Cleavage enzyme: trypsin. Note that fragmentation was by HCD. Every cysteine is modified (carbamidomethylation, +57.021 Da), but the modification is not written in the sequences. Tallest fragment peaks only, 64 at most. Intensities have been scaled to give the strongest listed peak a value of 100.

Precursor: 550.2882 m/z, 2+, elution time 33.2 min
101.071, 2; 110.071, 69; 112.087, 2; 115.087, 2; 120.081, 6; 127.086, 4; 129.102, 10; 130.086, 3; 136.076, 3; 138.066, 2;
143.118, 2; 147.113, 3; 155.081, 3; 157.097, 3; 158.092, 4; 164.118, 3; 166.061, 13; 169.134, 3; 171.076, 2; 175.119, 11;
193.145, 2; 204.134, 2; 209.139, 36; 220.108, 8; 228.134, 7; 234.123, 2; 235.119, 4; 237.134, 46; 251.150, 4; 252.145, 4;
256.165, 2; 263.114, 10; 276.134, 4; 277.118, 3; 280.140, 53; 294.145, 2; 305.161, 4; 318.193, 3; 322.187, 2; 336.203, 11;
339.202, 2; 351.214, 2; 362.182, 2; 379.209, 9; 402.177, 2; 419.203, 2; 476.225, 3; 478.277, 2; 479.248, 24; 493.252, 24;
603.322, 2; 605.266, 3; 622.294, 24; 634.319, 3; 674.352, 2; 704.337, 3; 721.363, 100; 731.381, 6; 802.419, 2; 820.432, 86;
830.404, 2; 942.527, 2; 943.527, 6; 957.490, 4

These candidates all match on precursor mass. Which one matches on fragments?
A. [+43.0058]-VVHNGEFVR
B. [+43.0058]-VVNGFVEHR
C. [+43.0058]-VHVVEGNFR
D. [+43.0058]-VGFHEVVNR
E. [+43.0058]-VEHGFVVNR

Choice C, [+43.0058]-VHVVEGNFR. Matched b and y ion counts: 6 for A, 3 for B, 11 for C, 3 for D and 3 for E.

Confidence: 0.99
Peak labels: 175.119 [y1 +R], 322.187 [y2 +F], 493.252 [y4 +GN], 622.294 [y5 +E], 721.363 [y6 +V], 820.432 [y7 +V], 957.490 [y8 +H], 479.248 [y8^2+], 280.140 [b2 +[+43.0058]-VH], 379.209 [b3 +V], 478.277 [b4 +V], 158.092 [y1-NH3], 305.161 [y2-NH3], 419.203 [y3-NH3], 476.225 [y4-NH3], 605.266 [y5-NH3], 704.337 [y6-NH3], 802.419 [y7-H2O], 115.087 [a1], 252.145 [a2], 351.214 [a3], 209.139 [int(HV-CO)], 237.134 [int(HV)], 336.203 [int(HVV)], 110.071 [imm. H], 112.087 [imm. R-NH3], 120.081 [imm. F]